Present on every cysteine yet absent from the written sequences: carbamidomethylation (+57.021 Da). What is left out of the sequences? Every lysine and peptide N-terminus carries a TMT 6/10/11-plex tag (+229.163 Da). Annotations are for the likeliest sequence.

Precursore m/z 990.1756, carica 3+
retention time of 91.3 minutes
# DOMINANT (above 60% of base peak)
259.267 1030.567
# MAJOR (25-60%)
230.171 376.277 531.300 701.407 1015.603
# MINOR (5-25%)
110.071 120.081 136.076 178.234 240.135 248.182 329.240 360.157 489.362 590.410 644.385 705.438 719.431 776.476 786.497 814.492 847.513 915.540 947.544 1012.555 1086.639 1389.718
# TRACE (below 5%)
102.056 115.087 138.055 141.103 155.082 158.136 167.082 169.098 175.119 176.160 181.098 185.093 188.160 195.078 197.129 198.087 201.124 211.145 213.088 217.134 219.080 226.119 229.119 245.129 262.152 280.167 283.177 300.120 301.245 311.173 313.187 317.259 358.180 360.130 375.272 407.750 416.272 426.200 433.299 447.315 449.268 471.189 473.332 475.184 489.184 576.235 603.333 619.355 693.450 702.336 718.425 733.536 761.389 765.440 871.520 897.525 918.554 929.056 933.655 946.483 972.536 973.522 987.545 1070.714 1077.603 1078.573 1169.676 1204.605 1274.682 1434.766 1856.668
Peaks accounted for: 120.08 -> imm F, 141.10 -> int(AP-CO), 169.10 -> int(AP), 185.09 -> int(DP-CO), 201.12 -> int(DL-CO), 213.09 -> int(DP), 217.13 -> int(PF-CO), 219.08 -> int(AM[Oxidation]), 229.12 -> int(DL), 230.17 -> intact tag, 240.14 -> int(APA), 245.13 -> int(PF), 301.25 -> a1, 311.17 -> int(APAA), 329.24 -> b1, 360.16 -> int(DPF), 376.28 -> y1, 416.27 -> b2, 426.20 -> int(PAAAD), 475.18 -> int(DPFD), 489.36 -> y2, 531.30 -> b3, 590.41 -> y3, 644.39 -> b4, 701.41 -> b5, 705.44 -> y4, 776.48 -> y5, 786.50 -> a6, 814.49 -> b6, 847.51 -> y6, 897.53 -> b7-H2O, 915.54 -> b7, 918.55 -> y7, 1012.56 -> b8-H2O, 1015.60 -> y8, 1030.57 -> b8, 1086.64 -> y9, 1169.68 -> y10-CH4SO, 1274.68 -> b10, 1389.72 -> b11
Peptide: VSDLGITDPFDMGSAM[Oxidation]APAAADTIK - 60% or VSDLGITDPFDM[Oxidation]GSAMAPAAADTIK - 35%
Positional isomers that this scan does not fully resolve.
Source protein: Stage V sporulation protein AD (spoVAD, P40869); Position in protein: 190-214; Taxon: Bacillus subtilis; Precursor neutral mass: 2967.505 Da

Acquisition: Organism(s): Bacillus subtilis PY79. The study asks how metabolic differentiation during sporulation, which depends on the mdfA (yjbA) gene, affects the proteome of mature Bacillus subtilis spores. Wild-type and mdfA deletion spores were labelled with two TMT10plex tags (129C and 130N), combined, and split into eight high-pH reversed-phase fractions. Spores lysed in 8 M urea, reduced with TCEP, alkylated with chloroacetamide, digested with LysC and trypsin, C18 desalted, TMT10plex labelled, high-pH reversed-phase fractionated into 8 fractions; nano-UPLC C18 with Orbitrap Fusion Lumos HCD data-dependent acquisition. Experimental condition: strain: PY79; material: mature spores; extract: high pH reversed-phase peptide fraction; fraction: 4. Proteins were subjected to digestion with trypsin.